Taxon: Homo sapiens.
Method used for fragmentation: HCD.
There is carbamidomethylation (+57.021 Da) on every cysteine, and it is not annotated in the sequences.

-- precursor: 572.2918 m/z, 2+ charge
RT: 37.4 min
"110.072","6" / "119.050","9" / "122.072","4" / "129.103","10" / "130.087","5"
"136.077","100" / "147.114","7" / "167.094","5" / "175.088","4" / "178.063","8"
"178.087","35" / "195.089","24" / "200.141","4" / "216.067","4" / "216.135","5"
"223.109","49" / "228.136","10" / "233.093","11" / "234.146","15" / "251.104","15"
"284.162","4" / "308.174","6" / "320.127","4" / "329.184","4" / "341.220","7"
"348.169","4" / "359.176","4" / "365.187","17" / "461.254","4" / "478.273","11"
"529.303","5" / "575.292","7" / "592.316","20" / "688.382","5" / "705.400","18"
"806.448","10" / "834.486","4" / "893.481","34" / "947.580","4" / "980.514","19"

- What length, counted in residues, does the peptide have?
  Peptide length = 10 residues.

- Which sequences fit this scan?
  YSSTLNLMSK
Match confidence: high, 99%

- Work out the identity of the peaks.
  129.103 y1-H2O | 130.087 y1-NH3 | 136.077 immonium Y | 147.114 y1 | 200.141 int. LN-CO | 216.135 y2-H2O | 223.109 a2 | 228.136 int. LN | 233.093 b2-H2O | 234.146 y2 | 251.104 b2 | 320.127 b3-H2O | 329.184 int. TLN | 341.220 int. LNL | 359.176 int. NLM | 365.187 y3 | 478.273 y4 | 575.292 y5-NH3 | 592.316 y5 | 705.400 y6 | 806.448 y7 | 893.481 y8 | 980.514 y9

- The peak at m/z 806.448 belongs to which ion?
  m/z 806.448 is due to y7, that is, the last 7 residues (TLNLMSK), charge 1+.

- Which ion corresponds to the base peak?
  m/z 136.077 is immonium Y: the immonium ion of tyrosine.

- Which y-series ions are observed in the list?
  y1, y2, y3, y4, y5, y6, y7, y8 and y9.